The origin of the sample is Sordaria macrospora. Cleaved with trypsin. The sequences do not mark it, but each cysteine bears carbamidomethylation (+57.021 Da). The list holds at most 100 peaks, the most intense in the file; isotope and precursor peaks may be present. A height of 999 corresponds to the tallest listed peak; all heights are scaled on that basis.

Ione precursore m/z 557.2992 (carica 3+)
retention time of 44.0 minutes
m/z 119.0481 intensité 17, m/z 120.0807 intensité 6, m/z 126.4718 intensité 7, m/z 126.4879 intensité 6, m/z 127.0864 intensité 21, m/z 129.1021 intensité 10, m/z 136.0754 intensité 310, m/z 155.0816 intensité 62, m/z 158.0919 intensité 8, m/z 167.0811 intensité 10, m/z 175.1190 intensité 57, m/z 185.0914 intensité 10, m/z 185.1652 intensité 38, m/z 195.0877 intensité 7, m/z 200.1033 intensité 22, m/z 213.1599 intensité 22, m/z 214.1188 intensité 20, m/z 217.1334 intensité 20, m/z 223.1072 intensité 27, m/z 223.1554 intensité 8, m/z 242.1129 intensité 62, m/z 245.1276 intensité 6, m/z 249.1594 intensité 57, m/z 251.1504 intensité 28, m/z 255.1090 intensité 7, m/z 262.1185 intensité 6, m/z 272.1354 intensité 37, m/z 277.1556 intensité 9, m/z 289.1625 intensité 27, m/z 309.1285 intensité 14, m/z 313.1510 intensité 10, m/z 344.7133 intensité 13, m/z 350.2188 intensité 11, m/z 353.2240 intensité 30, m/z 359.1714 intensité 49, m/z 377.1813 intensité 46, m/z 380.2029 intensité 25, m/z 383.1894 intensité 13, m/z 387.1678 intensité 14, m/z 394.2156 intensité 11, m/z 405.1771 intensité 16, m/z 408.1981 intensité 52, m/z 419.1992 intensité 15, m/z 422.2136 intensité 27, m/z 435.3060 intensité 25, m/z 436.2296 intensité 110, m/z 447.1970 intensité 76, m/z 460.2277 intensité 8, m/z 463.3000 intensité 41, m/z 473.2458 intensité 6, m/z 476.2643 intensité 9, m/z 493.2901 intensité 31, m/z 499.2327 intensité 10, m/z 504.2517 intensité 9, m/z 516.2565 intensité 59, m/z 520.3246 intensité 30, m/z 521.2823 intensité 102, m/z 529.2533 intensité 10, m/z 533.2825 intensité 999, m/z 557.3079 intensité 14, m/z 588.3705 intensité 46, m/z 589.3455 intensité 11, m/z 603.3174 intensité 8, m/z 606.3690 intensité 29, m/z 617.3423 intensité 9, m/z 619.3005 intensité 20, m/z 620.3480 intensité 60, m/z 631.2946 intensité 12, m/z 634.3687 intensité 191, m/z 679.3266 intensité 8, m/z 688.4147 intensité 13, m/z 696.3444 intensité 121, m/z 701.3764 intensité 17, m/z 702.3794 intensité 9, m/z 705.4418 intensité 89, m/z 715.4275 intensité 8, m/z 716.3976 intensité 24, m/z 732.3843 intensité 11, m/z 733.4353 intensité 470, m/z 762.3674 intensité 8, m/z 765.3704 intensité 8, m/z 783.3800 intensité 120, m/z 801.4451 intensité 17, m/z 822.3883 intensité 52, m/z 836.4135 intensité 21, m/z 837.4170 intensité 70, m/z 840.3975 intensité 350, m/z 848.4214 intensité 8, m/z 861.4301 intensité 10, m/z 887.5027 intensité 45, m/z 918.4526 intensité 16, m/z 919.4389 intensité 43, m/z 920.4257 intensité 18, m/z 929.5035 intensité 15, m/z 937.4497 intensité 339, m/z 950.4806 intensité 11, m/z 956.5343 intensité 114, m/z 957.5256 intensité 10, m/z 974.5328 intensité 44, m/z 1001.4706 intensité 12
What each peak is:
120.0807,immonium F
127.0864,internal-PG-CO
136.0754,immonium Y
155.0816,internal-PG
158.0919,y1-NH3+
175.1190,y1+
185.1652,a2+
195.0877,internal-HG
213.1599,b2+
214.1188,internal-NV
217.1334,internal-PF-CO
223.1554,internal-LH-CO
242.1129,internal-PGS
245.1276,internal-PF
251.1504,internal-LH
262.1185,internal-FN
272.1354,y2-NH3+
289.1625,y2+
309.1285,internal-HGN
350.2188,internal-VLH
359.1714,internal-PFN
383.1894,y6-H2O++
405.1771,internal-PGSY
408.1981,internal-HGNV
419.1992,y3-NH3+
422.2136,internal-LHGN
435.3060,a4+
436.2296,y3+
460.2277,y8-H2O++
463.3000,b4+
516.2565,y4-NH3+
520.3246,b5+
533.2825,y4+
606.3690,a6+
617.3423,b6-NH3+
634.3687,b6+
679.3266,y5-NH3+
696.3444,y5+
705.4418,a7+
715.4275,b7-H2O+
733.4353,b7+
765.3704,y6-H2O+
783.3800,y6+
822.3883,y7-H2O+
840.3975,y7+
887.5027,b9+
919.4389,y8-H2O+
920.4257,y8-NH3+
937.4497,y8+
956.5343,b10-H2O+
957.5256,b10-NH3+
974.5328,b10+
Proposed sequence: IVLHGNVPGSYPFNR - near certain
Modifications: none; Theoretical neutral mass: 1668.8736 Da; Precursor error: +1.3 ppm; Matched intensity: 81%; Protein match: Uncharacterized protein (SMACR_00206, A0A8S9A4A3); Organism: Sordaria macrospora; Observed mass: 1668.876 Da; Stretches of unproven order: I1-V2, L3-H4